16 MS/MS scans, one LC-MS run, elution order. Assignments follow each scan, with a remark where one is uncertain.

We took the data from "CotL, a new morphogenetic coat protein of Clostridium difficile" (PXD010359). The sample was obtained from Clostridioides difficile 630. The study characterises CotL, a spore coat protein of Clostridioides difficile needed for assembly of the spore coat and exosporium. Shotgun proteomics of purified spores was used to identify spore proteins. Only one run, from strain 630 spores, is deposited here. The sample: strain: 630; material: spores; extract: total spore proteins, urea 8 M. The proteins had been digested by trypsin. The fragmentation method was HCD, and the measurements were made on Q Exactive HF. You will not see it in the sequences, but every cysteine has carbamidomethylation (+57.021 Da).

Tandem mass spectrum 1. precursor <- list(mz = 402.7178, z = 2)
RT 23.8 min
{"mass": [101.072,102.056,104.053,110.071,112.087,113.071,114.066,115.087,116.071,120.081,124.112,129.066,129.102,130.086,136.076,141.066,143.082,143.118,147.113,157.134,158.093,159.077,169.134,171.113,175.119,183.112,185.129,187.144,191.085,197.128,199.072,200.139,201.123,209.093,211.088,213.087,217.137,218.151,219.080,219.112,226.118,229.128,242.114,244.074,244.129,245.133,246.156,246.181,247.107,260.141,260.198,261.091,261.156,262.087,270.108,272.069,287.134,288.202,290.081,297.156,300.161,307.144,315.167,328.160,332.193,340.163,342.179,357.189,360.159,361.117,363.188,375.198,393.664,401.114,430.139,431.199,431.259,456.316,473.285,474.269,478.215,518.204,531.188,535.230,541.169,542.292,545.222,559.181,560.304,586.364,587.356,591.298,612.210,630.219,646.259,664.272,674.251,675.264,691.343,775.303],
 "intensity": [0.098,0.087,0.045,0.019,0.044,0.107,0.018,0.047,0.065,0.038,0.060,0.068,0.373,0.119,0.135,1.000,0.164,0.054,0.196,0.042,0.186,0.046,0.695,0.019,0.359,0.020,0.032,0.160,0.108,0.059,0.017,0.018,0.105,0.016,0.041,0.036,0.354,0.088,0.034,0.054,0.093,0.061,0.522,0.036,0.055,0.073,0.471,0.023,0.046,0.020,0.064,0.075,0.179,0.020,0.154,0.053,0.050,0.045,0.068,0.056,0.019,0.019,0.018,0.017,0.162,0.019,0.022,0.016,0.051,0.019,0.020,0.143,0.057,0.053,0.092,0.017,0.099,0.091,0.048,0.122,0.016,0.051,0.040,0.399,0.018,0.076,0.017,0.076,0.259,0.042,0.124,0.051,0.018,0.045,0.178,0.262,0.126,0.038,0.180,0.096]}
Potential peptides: {"LMEVANK": "fairly confident, 95%"}
Bond coverage: 6 of 6
Observed mass: 803.421 Da
Identified fragments: immonium E 102.06, immonium M 104.05, y1-H2O 129.10, y1-NH3 130.09, y1 147.11, a2 217.14, y2-NH3 244.13, b2 245.13, y2 261.16, y3-NH3 315.17, y3 332.19, y4 431.26, y5-H2O 542.29, y5 560.30, y6 691.34

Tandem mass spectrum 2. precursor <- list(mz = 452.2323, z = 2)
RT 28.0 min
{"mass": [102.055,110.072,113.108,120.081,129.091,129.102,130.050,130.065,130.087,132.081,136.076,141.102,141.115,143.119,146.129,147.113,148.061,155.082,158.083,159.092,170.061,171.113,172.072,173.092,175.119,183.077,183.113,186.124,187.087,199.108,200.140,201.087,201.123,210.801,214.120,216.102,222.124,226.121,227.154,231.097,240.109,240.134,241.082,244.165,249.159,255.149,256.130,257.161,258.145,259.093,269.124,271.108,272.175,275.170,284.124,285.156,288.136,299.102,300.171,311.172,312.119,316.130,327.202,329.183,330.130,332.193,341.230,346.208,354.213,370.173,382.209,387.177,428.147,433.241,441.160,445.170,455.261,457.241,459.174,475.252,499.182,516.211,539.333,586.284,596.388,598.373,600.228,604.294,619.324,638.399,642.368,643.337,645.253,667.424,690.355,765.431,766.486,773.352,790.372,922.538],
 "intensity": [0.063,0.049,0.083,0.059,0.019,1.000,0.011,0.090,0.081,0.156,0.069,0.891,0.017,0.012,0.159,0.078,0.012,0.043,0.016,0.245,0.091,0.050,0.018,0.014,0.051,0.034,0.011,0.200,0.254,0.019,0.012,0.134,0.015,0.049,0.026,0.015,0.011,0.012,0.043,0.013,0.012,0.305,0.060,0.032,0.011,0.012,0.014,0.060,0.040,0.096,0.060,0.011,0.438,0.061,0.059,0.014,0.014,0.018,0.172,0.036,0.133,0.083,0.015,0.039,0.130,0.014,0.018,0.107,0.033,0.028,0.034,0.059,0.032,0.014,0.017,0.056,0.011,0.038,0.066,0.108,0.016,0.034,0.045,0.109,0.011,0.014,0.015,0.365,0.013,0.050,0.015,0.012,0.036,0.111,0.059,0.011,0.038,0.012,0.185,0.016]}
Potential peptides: {"LWEQAEK": "leaning, 65%"}
Observed mass: 902.450 Da
Identified fragments: immonium E 102.06, y1-H2O 129.10, y1-NH3 130.09, y1 147.11, immonium W 159.09, y2-H2O 258.15, a2 272.18, b2 300.17, y3-H2O 329.18, y6-NH3²⁺ 387.18, y4-H2O 457.24, y4 475.25, y5-H2O 586.28, y5 604.29, y6-NH3 773.35, y6 790.37

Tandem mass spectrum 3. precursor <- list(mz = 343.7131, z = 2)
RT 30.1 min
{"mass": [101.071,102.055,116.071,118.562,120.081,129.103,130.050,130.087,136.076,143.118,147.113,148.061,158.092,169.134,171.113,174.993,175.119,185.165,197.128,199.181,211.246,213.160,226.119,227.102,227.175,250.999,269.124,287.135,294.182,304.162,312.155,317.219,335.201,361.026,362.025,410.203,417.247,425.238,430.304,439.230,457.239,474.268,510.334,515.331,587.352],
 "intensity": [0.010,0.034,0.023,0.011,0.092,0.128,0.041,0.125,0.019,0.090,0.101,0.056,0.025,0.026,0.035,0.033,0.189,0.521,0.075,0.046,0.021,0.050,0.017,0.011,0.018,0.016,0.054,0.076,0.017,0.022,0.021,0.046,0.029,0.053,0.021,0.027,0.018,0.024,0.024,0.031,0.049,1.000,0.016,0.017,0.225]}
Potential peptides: unknown
Observed mass: 685.412 Da

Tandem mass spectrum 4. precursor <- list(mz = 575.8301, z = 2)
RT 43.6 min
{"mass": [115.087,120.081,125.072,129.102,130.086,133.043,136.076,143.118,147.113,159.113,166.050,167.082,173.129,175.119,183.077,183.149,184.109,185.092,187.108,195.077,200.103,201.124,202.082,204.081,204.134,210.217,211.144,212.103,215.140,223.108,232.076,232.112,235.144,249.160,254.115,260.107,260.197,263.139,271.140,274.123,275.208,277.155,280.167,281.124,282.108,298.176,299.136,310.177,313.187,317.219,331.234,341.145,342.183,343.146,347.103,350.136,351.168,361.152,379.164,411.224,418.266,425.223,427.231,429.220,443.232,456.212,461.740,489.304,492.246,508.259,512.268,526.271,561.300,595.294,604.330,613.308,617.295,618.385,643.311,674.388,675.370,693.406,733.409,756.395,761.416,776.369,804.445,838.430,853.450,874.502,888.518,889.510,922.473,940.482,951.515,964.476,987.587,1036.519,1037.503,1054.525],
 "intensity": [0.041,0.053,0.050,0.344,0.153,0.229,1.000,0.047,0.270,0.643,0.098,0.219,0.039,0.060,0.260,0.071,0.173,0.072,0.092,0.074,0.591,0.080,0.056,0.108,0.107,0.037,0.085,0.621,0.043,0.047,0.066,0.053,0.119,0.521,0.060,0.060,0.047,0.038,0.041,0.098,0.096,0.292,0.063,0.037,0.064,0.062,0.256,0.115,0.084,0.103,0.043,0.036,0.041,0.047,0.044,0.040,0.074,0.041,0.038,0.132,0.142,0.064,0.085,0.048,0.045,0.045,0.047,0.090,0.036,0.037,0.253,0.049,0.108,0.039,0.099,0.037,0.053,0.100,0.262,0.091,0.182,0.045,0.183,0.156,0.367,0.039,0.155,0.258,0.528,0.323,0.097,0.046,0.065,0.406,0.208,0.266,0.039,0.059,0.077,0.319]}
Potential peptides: {"YLISLGNDKK": "tentative, 40%", "YIISLGNDKK": "tentative, 40%"}
These differ only by I and L, which have the same mass.
Observed mass: 1149.646 Da
Identified fragments for the leading candidate: y1-H2O 129.10, y1-NH3 130.09, immonium Y 136.08, y1 147.11, a2 249.16, y2 275.21, b2 277.16, y5 561.30, y6 674.39, b7 761.42, y8 874.50, y9 987.59
Looks chimeric with: AQLYADATLGK/2 at m/z 575.81, with b2 200.10, y2 204.13, b3 313.19, y3 317.22, y4 418.27, y5 489.30, y6 604.33, y7 675.37, y8 838.43, y9 951.52

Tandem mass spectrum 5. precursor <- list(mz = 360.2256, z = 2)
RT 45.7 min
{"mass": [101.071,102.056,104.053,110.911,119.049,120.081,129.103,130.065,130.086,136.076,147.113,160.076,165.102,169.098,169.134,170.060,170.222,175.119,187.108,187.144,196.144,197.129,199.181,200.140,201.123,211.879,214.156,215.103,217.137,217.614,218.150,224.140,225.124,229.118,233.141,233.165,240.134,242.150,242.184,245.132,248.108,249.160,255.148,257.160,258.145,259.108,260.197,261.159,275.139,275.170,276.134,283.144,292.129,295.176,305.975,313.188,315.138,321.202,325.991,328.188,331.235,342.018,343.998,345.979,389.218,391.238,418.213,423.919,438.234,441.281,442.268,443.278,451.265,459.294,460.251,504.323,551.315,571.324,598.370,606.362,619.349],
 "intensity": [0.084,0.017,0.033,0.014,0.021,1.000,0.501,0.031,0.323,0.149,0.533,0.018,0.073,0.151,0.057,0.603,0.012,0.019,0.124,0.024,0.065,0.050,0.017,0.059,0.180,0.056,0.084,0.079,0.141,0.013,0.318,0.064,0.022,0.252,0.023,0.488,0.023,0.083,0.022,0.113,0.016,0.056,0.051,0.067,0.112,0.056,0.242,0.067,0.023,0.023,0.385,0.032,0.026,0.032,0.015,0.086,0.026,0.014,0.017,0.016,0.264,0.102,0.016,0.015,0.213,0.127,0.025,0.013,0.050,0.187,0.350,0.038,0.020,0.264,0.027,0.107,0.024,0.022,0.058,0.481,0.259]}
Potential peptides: {"AFGLAIK": "doubtful, 30%"}
Observed mass: 718.437 Da
Identified fragments: immonium F 120.08, y1-H2O 129.10, y1-NH3 130.09, y1 147.11, int GLA 242.15, y2-H2O 242.18, y2 260.20, b3 276.13, y3 331.24, b4 389.22, b5 460.25

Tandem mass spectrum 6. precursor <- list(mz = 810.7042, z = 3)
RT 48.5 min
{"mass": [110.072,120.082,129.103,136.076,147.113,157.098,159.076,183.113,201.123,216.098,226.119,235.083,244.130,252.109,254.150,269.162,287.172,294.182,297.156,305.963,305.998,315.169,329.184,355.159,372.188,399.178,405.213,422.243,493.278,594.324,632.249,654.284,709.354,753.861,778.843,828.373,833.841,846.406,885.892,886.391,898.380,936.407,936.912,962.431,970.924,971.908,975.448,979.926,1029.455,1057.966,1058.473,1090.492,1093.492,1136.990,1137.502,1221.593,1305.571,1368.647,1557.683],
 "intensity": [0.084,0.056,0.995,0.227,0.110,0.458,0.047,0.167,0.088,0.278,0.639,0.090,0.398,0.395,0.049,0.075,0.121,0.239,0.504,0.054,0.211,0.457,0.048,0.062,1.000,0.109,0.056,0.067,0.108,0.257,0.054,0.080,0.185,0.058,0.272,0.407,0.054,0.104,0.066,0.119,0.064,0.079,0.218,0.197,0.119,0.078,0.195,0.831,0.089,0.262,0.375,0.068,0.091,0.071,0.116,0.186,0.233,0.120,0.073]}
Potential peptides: unidentified
Observed mass: 2429.091 Da

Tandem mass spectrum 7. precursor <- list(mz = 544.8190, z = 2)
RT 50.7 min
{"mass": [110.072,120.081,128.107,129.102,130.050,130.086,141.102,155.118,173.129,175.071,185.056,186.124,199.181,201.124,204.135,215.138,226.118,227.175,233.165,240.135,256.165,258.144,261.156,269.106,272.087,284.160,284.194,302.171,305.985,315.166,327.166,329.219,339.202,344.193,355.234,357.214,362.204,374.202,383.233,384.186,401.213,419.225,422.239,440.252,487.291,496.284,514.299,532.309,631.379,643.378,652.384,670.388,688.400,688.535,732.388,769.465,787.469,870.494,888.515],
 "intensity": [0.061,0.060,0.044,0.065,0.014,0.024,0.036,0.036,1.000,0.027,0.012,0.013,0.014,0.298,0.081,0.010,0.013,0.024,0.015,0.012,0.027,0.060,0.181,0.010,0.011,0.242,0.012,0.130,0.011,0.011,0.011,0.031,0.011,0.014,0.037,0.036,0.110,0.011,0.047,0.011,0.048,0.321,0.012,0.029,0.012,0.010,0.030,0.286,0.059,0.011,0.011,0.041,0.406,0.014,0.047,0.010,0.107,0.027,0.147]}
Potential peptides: unknown
Observed mass: 1087.623 Da

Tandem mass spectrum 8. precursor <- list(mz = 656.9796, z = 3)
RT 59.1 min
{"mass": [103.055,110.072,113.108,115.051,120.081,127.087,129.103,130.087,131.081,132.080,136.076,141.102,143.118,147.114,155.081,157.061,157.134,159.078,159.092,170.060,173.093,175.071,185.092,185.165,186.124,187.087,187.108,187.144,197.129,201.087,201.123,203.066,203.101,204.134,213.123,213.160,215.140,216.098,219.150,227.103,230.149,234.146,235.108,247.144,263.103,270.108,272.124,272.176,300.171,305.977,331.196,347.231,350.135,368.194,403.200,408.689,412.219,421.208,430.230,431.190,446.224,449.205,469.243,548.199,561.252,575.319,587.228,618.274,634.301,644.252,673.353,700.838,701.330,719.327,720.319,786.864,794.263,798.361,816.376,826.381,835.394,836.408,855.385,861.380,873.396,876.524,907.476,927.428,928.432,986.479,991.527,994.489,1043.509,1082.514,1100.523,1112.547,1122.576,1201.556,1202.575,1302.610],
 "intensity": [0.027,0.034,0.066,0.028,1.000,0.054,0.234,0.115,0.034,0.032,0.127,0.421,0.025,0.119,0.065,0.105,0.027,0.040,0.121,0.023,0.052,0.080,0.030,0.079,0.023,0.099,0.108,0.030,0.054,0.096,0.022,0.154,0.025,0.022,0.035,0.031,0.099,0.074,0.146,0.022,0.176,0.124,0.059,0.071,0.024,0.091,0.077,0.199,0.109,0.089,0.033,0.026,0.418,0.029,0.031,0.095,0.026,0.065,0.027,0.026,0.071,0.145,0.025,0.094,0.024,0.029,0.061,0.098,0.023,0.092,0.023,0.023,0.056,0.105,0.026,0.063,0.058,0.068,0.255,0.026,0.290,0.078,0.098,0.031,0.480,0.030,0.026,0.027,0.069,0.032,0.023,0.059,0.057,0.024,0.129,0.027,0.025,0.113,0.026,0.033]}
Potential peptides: {"IWPGDYDMDKTQTALSK": "fairly confident, 90%"}
Bond coverage: 9 of 16
Observed mass: 1967.917 Da
Identified fragments: y1-H2O 129.10, y1-NH3 130.09, immonium Y 136.08, y1 147.11, immonium W 159.09, y4-NH3²⁺ 201.12, y2 234.15, a2 272.18, b2 300.17, y3 347.23, y12²⁺ 700.84, y14²⁺ 786.86, y15-H2O²⁺ 826.38, y15²⁺ 835.39, y8 876.52, y16²⁺ 928.43, y10 1122.58

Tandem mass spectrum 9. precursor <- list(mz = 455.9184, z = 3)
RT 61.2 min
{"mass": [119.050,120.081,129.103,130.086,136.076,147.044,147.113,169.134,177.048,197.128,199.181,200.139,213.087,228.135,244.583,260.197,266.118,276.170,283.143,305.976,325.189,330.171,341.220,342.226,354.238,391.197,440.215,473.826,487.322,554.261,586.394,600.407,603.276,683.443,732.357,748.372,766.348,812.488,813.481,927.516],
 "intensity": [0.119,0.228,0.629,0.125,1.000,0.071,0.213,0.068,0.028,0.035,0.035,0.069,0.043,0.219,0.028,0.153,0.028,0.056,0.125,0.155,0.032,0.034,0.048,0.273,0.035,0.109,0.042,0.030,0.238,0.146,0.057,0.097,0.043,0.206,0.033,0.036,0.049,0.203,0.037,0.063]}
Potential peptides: {"YFKDPDINILK": "fairly confident, 95%"}
Bond coverage: 6 of 10
Observed mass: 1364.733 Da
Identified fragments: immonium F 120.08, y1-H2O 129.10, y1-NH3 130.09, immonium Y 136.08, y1 147.11, int IN-CO 200.14, int DP 213.09, int IN 228.14, y2 260.20, int FK 276.17, a2 283.14, int INI 341.22, int FKD 391.20, b7²⁺ 440.22, y4 487.32, b4 554.26, y5 600.41, b6 766.35, y7 812.49, y8 927.52

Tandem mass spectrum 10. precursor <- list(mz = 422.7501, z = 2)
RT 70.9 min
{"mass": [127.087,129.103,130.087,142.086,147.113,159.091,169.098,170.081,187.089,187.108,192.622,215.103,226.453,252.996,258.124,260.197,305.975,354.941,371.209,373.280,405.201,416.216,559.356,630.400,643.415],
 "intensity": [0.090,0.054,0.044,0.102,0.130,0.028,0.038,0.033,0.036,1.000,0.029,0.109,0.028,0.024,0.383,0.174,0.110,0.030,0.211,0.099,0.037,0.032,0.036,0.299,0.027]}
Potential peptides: {"DVAWIIK": "fairly confident, 90%"}
Bond coverage: 5 of 6
Observed mass: 843.486 Da
Identified fragments: y1-H2O 129.10, y1-NH3 130.09, y1 147.11, immonium W 159.09, a2 187.11, b2 215.10, int AW 258.12, y2 260.20, int AWI 371.21, y3 373.28, y4 559.36, y5 630.40

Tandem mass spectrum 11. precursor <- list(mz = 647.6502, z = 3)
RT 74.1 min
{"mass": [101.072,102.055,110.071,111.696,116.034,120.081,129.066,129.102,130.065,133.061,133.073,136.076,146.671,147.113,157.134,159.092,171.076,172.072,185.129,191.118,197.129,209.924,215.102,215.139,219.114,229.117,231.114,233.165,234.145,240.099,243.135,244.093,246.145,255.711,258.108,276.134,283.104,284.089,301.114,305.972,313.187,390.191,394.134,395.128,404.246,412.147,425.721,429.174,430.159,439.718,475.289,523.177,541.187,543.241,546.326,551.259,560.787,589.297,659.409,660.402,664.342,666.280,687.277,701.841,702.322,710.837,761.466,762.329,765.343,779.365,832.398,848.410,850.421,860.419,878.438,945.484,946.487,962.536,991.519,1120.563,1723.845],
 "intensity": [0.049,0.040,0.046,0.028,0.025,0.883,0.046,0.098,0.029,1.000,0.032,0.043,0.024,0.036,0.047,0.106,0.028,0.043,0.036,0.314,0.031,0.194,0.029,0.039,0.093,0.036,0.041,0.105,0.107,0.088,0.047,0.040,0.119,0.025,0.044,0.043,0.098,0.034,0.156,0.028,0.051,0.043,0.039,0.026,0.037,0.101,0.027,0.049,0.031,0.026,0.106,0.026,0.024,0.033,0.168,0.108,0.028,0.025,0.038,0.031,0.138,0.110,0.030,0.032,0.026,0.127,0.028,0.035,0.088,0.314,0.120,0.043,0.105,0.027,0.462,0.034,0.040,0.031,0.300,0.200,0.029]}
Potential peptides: no peptide assigned
Observed mass: 1939.929 Da

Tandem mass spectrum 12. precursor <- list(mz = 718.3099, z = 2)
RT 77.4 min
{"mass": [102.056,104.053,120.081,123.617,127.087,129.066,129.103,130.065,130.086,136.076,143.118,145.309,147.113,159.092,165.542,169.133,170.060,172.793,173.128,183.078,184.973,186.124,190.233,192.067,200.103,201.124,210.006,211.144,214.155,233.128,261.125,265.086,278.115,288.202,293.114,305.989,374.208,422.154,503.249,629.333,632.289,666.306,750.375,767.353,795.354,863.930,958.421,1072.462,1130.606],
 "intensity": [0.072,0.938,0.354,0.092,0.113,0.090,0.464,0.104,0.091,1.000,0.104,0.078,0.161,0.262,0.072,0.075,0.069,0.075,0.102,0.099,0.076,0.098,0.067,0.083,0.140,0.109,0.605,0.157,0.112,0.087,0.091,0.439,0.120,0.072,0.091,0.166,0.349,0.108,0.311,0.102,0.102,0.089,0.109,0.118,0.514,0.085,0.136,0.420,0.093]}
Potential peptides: {"YPLYEEYNVMD": "fairly confident, 85%"}
Bond coverage: 7 of 10
Observed mass: 1434.605 Da
Identified fragments: immonium E 102.06, immonium M 104.05, immonium Y 136.08, int PL 211.14, a2 233.13, b2 261.13, y2 265.09, int YN 278.12, int YE 293.11, b3 374.21, int YEE 422.15, int PLYE 503.25, b5 666.31, b6 795.35, b7 958.42, b8 1072.46

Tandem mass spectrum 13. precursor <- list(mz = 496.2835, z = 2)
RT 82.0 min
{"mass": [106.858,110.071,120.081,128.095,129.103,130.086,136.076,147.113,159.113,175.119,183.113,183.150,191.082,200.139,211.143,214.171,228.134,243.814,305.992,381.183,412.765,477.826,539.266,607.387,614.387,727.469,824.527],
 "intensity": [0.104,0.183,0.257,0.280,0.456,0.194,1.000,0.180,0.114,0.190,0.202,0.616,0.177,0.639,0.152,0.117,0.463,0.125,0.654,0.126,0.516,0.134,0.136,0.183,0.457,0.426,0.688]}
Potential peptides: no peptide assigned
Observed mass: 990.552 Da

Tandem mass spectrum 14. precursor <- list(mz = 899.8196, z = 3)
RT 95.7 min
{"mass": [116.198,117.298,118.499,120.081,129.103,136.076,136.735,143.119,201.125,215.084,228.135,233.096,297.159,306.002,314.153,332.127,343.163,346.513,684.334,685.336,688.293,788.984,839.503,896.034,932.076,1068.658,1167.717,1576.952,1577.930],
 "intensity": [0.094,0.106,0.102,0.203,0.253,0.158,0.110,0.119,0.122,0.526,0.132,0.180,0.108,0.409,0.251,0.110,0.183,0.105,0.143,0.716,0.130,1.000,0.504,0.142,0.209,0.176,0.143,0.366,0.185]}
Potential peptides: no peptide assigned
Observed mass: 2696.437 Da

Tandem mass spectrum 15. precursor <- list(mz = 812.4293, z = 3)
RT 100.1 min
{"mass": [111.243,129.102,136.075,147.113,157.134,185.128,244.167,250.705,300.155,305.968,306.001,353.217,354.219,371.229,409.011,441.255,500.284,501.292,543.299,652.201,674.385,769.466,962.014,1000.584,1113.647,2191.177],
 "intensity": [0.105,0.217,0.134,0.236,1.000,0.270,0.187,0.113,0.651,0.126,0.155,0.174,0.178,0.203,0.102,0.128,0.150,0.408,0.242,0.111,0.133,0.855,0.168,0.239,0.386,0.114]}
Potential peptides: {"ALDVNFEGYEAILNLVSNKTPK": "fairly confident, 90%"}
Bond coverage: 8 of 21
Observed mass: 2434.266 Da
Identified fragments: y1-H2O 129.10, immonium Y 136.08, y1 147.11, a2 157.13, b2 185.13, y2 244.17, b3 300.16, y6 674.39, y17²⁺ 962.01, y9 1000.58, y10 1113.65

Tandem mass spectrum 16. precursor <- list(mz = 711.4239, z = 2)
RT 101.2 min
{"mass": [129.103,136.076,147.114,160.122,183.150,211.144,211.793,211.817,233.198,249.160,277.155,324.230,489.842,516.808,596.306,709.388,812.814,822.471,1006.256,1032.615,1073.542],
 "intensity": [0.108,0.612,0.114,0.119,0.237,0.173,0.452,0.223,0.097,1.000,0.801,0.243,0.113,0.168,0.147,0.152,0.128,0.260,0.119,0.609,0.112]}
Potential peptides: {"YLLPLLIAYTGGK": "confident, 98%"}
Bond coverage: 6 of 12
Observed mass: 1420.833 Da
Identified fragments: y1-H2O 129.10, immonium Y 136.08, y1 147.11, int LP-CO 183.15, int LP 211.14, a2 249.16, b2 277.16, int LLP 324.23, y10²⁺ 516.81, y6 596.31, y7 709.39, y8 822.47, y10 1032.62